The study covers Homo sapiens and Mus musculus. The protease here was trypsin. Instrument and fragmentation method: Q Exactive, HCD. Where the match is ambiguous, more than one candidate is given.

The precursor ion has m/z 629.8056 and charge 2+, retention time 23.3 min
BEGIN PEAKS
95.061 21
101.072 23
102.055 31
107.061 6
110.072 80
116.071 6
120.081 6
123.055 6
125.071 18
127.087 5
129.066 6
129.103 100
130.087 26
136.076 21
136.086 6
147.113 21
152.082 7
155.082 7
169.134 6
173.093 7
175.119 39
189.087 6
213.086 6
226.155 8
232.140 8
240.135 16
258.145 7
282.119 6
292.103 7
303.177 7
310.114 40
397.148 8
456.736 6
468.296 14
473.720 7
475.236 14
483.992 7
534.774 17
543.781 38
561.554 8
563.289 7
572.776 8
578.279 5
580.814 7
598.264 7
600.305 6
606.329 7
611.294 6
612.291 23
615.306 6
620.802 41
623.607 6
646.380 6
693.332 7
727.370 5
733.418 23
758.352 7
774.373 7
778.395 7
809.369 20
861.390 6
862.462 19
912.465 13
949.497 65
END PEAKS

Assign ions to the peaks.
175.119 → y1 +R
232.140 → y2 +G
646.380 → y6
733.418 → y7 +S
862.462 → y8 +E
949.497 → y9 +S
543.781 → y10++ +H
310.114 → b3 +DGH
397.148 → b4 +S
534.774 → y10-H2O++
563.289 → y11-H2O++
292.103 → b3-H2O
282.119 → a3
620.802 → p-H2O++
189.087 → int ST
102.055 → E immonium
110.072 → H immonium

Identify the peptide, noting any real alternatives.
* DGHSESSTLIGR, 0.99

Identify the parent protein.
Bone morphogenetic protein 1 (BMP1, P13497, Homo sapiens), residues 497 to 508.

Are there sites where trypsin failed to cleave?
No site was missed.

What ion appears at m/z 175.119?
The ion at m/z 175.119 is y1, corresponding to the last residue (R), charge 1+.